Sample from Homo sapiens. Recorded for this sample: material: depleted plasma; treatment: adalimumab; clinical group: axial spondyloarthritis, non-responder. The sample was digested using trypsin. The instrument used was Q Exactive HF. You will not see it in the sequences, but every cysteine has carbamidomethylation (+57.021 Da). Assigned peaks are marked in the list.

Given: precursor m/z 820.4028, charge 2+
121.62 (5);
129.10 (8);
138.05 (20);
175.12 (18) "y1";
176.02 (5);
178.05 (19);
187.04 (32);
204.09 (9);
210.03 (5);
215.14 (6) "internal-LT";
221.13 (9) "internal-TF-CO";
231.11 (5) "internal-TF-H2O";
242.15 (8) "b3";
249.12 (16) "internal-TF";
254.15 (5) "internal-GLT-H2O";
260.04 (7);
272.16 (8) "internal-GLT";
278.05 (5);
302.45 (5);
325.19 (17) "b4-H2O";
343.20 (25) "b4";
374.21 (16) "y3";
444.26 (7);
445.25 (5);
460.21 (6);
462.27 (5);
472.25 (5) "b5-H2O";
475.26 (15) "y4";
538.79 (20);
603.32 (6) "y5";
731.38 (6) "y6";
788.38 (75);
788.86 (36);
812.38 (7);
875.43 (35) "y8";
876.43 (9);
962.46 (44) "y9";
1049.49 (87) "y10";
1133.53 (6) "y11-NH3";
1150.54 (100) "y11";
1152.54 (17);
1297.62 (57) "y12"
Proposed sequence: AGLTFTSSSGQQTAQR
Conf.: secure
Modified residues: none; Formula: C67H110N22O26; Explained intensity: 62%; Cleavages seen: 11 of 15; Protein: Complement C3 (C3, P01024); Order not fixed by the main ion series: A1-L3, S9-G10, A14-Q15